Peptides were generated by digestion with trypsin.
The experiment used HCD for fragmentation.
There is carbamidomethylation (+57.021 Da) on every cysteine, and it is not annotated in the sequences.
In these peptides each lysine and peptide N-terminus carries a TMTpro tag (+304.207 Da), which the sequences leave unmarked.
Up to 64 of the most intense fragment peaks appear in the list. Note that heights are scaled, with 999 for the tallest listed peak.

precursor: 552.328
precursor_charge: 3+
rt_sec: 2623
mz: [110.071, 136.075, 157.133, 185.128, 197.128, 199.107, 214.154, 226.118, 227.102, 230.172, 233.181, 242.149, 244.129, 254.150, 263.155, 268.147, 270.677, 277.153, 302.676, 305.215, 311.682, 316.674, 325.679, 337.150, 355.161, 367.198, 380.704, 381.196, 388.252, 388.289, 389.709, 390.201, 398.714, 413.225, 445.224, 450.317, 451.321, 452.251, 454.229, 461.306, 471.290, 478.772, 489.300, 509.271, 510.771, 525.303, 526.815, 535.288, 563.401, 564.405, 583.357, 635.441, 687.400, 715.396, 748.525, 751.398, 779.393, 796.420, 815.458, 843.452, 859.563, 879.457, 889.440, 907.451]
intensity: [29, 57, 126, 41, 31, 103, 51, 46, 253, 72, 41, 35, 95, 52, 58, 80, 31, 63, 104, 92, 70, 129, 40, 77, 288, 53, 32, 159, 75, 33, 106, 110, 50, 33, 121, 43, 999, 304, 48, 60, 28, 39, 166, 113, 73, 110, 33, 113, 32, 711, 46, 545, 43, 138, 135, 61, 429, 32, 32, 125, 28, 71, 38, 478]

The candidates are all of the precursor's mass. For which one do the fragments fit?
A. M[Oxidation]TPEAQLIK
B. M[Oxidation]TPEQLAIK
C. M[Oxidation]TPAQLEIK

Answer: B, M[Oxidation]TPEQLAIK. In terms of matched b and y ions, the counts are 4 for A, 7 for B and 3 for C.

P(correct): 99%
Peak labels: 157.133 is internal LA-CO, 185.128 is internal LA, 199.107 is internal TP, 214.154 is internal QL-CO, 227.102 is internal PE, 242.149 is internal QL, 305.215 is tag ion, 337.150 is internal PEQ-H2O, 355.161 is internal PEQ, 451.321 is y(1), 452.251 is b(1), 489.300 is b(2)-CH4SO, 525.303 is a(2), 535.288 is b(2)-H2O, 564.405 is y(2), 635.441 is y(3), 715.396 is b(4)-CH4SO, 748.525 is y(4), 751.398 is a(4), 779.393 is b(4), 843.452 is b(5)-CH4SO, 859.563 is y(5)-NH3, 879.457 is a(5), 889.440 is b(5)-H2O, 907.451 is b(5)